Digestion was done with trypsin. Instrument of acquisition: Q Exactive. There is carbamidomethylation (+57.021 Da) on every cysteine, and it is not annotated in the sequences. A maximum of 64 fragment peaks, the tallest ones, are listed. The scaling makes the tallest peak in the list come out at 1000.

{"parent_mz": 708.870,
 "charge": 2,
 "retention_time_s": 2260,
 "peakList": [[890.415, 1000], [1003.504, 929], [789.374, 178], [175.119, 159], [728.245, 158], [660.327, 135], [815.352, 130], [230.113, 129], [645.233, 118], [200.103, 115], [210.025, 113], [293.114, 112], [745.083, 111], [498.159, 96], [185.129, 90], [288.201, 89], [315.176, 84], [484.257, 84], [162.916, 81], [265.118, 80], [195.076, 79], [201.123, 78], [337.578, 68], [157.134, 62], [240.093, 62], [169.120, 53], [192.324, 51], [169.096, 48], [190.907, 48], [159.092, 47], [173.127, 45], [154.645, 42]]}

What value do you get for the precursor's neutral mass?
Multiplying (m/z − 1.00728) by 2 gives a neutral mass of 1415.725 Da.

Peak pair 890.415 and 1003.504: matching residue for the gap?
Gap: 113.089 | Match: leucine or isoleucine (L/I) | Residue mass: 113.084

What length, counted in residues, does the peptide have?
Residues: 12.

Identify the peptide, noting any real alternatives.
LATQLTEEEQVR 0.99

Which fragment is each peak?
157.134 is a2, 175.119 is y1, 185.129 is b2, 230.113 is internal-TQ, 660.327 is y5, 789.374 is y6, 890.415 is y7, 1003.504 is y8

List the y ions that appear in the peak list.
y1, y5, y6, y7 and y8.